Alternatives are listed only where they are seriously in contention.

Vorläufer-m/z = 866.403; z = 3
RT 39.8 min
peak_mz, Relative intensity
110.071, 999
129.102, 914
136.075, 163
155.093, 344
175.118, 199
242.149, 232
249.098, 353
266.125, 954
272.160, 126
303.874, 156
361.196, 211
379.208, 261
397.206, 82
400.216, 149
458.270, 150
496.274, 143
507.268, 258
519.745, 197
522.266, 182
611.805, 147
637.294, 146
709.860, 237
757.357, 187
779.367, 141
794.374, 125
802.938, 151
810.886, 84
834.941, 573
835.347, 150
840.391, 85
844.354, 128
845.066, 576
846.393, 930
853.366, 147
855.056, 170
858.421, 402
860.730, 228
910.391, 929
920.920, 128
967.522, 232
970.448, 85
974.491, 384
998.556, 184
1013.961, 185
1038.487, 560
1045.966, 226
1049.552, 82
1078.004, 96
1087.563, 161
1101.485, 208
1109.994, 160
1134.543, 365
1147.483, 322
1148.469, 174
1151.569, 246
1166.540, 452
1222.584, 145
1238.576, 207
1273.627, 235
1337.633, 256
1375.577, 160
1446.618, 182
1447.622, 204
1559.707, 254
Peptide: HQIQSYTC[Carbamidomethyl]EIDALKGTN[Deamidated]DSLM[Oxidation]R (very strong)
Formula: C107H173N31O40S2 | Calculated monoisotopic mass: 2596.1898 Da | Bond coverage: 14 of 21 | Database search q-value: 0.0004 | Protein match: Desmin (DES, P17661) | Residues: 326-347
Ions assigned: H immonium (110.07) | Y immonium (136.08) | y(1) (175.12) | internal QI (242.15) | b(2)-NH3 (249.10) | b(2) (266.13) | b(3)-H2O (361.20) | b(3) (379.21) | y(4)-CH4SO (458.27) | b(4) (507.27) | y(9) 2+ (519.75) | y(4) (522.27) | y(11) 2+ (611.81) | y(5) (637.29) | b(6) (757.36) | y(7)-H2O (835.35) | b(7)-H2O (840.39) | parent-CH4SO 3+ (845.07) | y(8)-CH4SO (846.39) | y(7) (853.37) | parent-NH3 3+ (860.73) | y(8) (910.39) | y(16) 2+ (920.92) | y(9)-CH4SO (974.49) | y(9) (1038.49) | y(18) 2+ (1045.97) | y(19)-CH4SO 2+ (1078.00) | y(10)-CH4SO (1087.56) | y(19)-NH3 2+ (1101.49) | y(19) 2+ (1109.99) | y(10)-NH3 (1134.54) | b(9) (1147.48) | y(10) (1151.57) | y(20) 2+ (1166.54) | y(12)-CH4SO (1273.63) | y(12) (1337.63) | b(11) (1375.58) | b(12) (1446.62) | b(12) isotope (1447.62) | b(13) (1559.71)

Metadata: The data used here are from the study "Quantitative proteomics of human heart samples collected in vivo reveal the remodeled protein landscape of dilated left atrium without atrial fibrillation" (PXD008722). The sample comes from Homo sapiens. The sample was digested using trypsin. Instrument = Q Exactive; fragmentation = HCD.